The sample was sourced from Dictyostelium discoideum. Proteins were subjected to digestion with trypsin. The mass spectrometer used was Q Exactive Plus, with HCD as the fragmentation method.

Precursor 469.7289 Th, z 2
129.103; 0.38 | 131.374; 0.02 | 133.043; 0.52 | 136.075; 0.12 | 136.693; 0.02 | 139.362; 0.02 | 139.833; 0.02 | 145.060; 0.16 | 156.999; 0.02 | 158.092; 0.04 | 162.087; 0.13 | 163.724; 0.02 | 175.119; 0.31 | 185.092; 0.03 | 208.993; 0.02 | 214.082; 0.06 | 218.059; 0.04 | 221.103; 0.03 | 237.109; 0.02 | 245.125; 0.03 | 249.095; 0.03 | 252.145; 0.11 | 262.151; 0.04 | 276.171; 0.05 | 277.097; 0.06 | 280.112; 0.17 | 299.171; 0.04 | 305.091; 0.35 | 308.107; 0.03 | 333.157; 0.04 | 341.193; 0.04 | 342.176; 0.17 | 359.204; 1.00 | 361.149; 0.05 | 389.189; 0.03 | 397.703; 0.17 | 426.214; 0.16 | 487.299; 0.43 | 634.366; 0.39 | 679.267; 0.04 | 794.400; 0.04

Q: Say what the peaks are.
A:
133.043 → imm. C(cam)
145.060 → b(2)
158.092 → y(1)-NH3
175.119 → y(1)
185.092 → int(PS)
218.059 → int(GC(+57.02))
245.125 → y(2)-NH3
262.151 → y(2)
276.171 → int(FK)
277.097 → a(3)
280.112 → int(C(+57.02)F-CO)
305.091 → b(3)
308.107 → int(C(+57.02)F)
341.193 → y(3)-H2O
342.176 → y(3)-NH3
359.204 → y(3)
389.189 → y(6)-NH3++
397.703 → y(6)++
426.214 → y(7)++
487.299 → y(4)
634.366 → y(5)
794.400 → y(6)

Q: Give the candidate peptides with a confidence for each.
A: SGC(+57.02)FKPSR
Assignment confidence: 99%
Alternatives: none

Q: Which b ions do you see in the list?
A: b2 and b3.

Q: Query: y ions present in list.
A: y1, y2, y3, y4, y5, y6 and y7.

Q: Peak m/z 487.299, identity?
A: m/z 487.299 is due to y(4), that is, the last 4 residues (KPSR), charge 1+.